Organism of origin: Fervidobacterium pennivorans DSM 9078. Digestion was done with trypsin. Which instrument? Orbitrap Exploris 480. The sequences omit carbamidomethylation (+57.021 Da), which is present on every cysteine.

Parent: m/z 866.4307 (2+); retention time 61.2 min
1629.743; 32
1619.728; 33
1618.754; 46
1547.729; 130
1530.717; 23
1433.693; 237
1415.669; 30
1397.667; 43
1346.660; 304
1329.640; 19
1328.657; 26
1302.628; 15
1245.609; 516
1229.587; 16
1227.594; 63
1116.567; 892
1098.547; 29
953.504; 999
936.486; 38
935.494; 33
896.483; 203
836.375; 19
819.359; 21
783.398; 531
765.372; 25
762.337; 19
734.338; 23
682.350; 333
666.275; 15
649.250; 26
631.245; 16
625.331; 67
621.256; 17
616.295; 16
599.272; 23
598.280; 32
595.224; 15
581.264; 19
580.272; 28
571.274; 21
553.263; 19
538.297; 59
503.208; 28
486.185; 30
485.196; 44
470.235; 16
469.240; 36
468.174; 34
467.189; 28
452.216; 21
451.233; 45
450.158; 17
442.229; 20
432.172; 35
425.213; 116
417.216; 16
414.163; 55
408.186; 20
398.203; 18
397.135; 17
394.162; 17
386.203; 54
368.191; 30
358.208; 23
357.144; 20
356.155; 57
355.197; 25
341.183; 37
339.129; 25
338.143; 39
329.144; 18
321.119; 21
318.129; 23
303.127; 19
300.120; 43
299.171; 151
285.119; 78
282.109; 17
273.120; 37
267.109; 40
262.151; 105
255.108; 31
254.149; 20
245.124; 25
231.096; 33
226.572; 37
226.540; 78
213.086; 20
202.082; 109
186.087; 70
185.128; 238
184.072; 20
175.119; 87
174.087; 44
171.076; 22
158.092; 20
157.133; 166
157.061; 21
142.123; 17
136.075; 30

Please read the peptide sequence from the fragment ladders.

Charge 2+ and m/z 866.4307 put the neutral mass of the precursor at 1730.847 Da.

y series, C-terminal end first, starting from the mass of water plus a proton (19.018):
y1 175.119: +156.101 = R
y2 262.151: +87.032 = S
y3 425.213: +163.062 = Y
y4 538.297: +113.084 = L/I
y5 625.331: +87.034 = S
y6 682.350: +57.019 = G
y7 783.398: +101.048 = T
y8 896.483: +113.085 = L/I
y9 953.504: +57.021 = G
y10 1116.567: +163.063 = Y
y11 1245.609: +129.042 = E
y12 1346.660: +101.051 = T
y13 1433.693: +87.033 = S
y14 1547.729: +114.036 = N
y15 1618.754: +71.025 = A
MH+ exceeds the last y ion by 113.10, corresponding to L/I

b fragments, read from the N-terminus, starting with one proton (1.007):
b2 185.128: +184.121 = a gap that may be A + L/I (this step gives no order)
b3 299.171: +114.043 = N
b4 386.203: +87.032 = S
b6 616.295: +230.092 = a gap that may be E + T, or M + V (this step gives no order)
b8 836.375: +220.080 = a gap that may be G + Y (this step gives no order)

So the match is IANSTEYGLTGSLYSR, and its mass works out to 1730.848 Da. The steps do not tell L from I, so the letters chosen there are not shown by the ladders.

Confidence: almost certain
Matched peaks: [(953.504, "y9"), (1116.567, "y10"), (783.398, "y7"), (1245.609, "y11"), (682.350, "y6"), (1346.660, "y12"), (185.128, "b2"), (1433.693, "y13"), (896.483, "y8"), (157.133, "a2"), (299.171, "b3"), (1547.729, "y14"), (425.213, "y3"), (202.082, "internal NS"), (262.151, "y2"), (175.119, "y1"), (285.119, "internal NST-H2O"), (186.087, "internal AN"), (625.331, "y5"), (1227.594, "y11-H2O"), (538.297, "y4"), (386.203, "b4"), (1618.754, "y15"), (174.087, "internal NS-CO"), (300.120, "internal STE-H2O"), (936.486, "y9-NH3"), (273.120, "internal ANS"), (469.240, "b5-H2O"), (432.172, "internal NSTE"), (935.494, "y9-H2O"), (231.096, "internal TE"), (598.280, "b6-H2O"), (255.108, "internal ANS-H2O"), (136.075, "imm Y"), (368.191, "b4-H2O"), (1415.669, "y13-H2O"), (1098.547, "y10-H2O"), (1328.657, "y12-H2O"), (245.124, "y2-NH3"), (599.272, "b6-NH3"), (318.129, "internal STE"), (1530.717, "y14-NH3"), (358.208, "a4"), (213.086, "internal TE-H2O"), (184.072, "internal NS-H2O"), (408.186, "y3-NH3"), (158.092, "y1-NH3"), (762.337, "b7-NH3"), (303.127, "internal NST"), (1329.640, "y12-NH3"), (836.375, "b8"), (394.162, "internal TEY"), (616.295, "b6")]